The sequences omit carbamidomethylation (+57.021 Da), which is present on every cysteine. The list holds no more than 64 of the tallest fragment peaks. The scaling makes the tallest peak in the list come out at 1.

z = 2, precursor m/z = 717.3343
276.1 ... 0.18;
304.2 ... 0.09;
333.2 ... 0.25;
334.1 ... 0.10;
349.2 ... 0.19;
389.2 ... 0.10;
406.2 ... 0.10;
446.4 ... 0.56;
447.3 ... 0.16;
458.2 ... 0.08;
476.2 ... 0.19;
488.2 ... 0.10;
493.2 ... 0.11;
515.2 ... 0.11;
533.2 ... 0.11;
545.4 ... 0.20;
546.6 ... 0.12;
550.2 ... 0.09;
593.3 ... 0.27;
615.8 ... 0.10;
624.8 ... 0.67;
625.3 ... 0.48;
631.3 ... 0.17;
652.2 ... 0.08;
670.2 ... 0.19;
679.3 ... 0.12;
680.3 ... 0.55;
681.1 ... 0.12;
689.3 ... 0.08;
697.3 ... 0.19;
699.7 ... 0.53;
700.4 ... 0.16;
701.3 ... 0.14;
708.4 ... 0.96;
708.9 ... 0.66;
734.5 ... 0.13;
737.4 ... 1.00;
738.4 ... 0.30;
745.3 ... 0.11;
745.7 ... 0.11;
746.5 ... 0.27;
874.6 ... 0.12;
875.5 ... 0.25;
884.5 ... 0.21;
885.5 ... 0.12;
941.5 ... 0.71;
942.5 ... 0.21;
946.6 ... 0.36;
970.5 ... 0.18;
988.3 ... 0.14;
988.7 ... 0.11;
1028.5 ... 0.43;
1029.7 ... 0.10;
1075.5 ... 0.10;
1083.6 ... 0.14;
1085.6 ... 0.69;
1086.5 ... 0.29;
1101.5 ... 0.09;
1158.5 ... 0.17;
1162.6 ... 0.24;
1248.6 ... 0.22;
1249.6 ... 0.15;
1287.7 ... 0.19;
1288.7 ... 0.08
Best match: ANYGSGFGSFGLEK - 0.99
Modified residues: none
Chemical formula: C65H92N16O21
Mass error: -5.7 ppm
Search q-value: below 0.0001
Protein: very-long-chain (3R)-3-hydroxyacyl-CoA dehydratase (AB1Y20_007234, A0AB34IUV9)
Position in protein: 569-582
Protein's organism: Prymnesium parvum
Precursor neutral mass: 1432.654 Da
Peaks accounted for: y2 (276.1), y4 (446.4), y5 (593.3), y7 (737.4), y8 (884.5), y9 (941.5), y10 (1028.5), y11 (1085.6), y12 (1248.6), y12^2 (624.8), b3 (349.2), b4 (406.2), b5 (493.2), b6 (550.2), b7 (697.3), b12 (1158.5), b13 (1287.7), b4-NH3 (389.2), b5-NH3 (476.2), b6-NH3 (533.2), b7-H2O (679.3), b10-H2O (970.5), y6 or b7-NH3 (680.3), parent-H2O^2 (708.4), y4+i (447.3), y7+i (738.4), y8+i (885.5), y9+i (942.5), y10+i (1029.7), y11+i (1086.5), y12+i (1249.6), b13+i (1288.7)

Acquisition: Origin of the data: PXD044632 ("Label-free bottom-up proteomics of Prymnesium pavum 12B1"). Sample from Prymnesium parvum. Sample details: strain: 12B1; material: lyophilized cell pellet; extract: tryptic peptides (urea/SDS lysate). Digestion: trypsin. The measurements used Orbitrap Fusion as the mass spectrometer and CID for fragmentation. Fragment m/z values are accurate only to about 0.5.